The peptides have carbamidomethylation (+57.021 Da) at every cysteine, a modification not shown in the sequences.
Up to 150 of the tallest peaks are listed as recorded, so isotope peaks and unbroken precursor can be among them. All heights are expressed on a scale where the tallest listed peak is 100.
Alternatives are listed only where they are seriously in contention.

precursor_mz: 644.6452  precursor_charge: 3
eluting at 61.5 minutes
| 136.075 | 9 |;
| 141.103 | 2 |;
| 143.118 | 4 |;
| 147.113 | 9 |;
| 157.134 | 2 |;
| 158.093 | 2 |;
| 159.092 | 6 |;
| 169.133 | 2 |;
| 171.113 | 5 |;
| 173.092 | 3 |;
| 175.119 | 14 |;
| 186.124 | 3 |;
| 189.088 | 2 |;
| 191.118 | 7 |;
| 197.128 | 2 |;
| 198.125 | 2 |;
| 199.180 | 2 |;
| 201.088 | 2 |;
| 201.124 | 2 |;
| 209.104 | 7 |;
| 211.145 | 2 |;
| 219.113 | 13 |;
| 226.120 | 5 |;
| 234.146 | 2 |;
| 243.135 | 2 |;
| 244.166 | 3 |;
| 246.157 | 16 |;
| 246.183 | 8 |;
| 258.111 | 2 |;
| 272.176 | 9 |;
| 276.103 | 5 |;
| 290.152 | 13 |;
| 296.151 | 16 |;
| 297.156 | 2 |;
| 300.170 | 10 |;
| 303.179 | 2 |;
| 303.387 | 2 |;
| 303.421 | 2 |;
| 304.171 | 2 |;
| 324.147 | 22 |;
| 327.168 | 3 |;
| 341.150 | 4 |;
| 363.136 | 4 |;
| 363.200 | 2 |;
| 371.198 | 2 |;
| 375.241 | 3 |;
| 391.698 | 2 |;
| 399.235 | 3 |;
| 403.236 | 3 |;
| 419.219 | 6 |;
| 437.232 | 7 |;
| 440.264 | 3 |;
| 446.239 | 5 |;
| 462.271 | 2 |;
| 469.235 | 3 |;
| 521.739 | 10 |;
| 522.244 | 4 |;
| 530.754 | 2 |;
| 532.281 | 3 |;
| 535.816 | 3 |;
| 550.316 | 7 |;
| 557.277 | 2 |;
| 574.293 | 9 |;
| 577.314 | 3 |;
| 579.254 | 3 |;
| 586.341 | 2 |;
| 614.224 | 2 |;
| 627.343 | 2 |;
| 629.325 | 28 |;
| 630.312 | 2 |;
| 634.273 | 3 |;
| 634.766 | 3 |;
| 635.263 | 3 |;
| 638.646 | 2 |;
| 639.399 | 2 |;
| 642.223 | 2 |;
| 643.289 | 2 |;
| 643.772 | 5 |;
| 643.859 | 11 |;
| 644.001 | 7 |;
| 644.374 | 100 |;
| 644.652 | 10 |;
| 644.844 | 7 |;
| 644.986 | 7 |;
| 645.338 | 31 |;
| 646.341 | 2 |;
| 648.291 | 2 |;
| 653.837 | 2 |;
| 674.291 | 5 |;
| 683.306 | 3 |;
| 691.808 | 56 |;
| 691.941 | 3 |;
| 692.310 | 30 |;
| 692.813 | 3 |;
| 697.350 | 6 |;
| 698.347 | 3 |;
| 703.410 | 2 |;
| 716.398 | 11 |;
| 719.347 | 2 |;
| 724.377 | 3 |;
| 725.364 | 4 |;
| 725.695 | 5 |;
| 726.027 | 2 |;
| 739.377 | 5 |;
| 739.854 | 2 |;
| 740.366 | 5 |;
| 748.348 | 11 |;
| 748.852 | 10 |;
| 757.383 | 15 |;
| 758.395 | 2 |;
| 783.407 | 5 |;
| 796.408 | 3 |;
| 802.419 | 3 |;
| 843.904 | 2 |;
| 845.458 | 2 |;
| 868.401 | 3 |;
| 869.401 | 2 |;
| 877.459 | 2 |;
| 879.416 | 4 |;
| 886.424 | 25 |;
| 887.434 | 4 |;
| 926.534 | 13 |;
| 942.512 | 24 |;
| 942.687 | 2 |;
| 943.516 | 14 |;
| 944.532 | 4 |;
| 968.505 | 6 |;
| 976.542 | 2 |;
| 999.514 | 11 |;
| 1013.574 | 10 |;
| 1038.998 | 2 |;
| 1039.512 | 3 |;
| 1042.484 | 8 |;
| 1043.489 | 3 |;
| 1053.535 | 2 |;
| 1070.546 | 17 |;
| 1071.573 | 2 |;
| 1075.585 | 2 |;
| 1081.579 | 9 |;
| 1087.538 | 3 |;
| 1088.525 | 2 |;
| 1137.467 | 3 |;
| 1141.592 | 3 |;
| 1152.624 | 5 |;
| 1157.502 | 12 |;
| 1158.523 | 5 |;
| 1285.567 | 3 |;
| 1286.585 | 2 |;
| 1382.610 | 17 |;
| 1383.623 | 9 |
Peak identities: 136.075 [imm. Y], 158.093 [y1-NH3], 159.092 [imm. W], 175.119 [y1], 246.157 [y2], 296.151 [a2], 297.156 [a2 M+1], 324.147 [b2], 391.698 [y7 2+], 419.219 [b3-H2O], 437.232 [b3], 446.239 [y4], 521.739 [y9 2+], 522.244 [y9 2+ M+1], 550.316 [b4], 557.277 [y5-NH3], 574.293 [y5], 579.254 [y10 2+], 634.273 [y11-H2O 2+], 634.766 [y11-NH3 2+], 635.263 [y11-NH3 2+ M+1], 638.646 [prec-H2O 3+], 683.306 [y12-NH3 2+], 691.808 [y12 2+], 692.310 [y12 2+ M+1], 692.813 [y12 2+ M+2], 748.348 [y13 2+], 748.852 [y13 2+ M+1], 843.904 [b14 2+], 879.416 [y8], 1042.484 [y9], 1043.489 [y9 M+1], 1053.535 [b8], 1157.502 [y10], 1285.567 [y11], 1382.610 [y12], 1383.623 [y12 M+1]
Peptide candidates:
#1 HWILPQDYD(-h2o)HAQAEAR (prob. 85%)
Modifications: dehydration on D9
Precursor mass error: +3.3 ppm

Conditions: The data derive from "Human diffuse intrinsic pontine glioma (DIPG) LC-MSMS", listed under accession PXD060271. In terms of species, the sample is from Homo sapiens. Sample details: material: cells; extract: anti-Flag immunoprecipitation. The protease here was trypsin. Instrument: Q Exactive HF (fragmentation by HCD).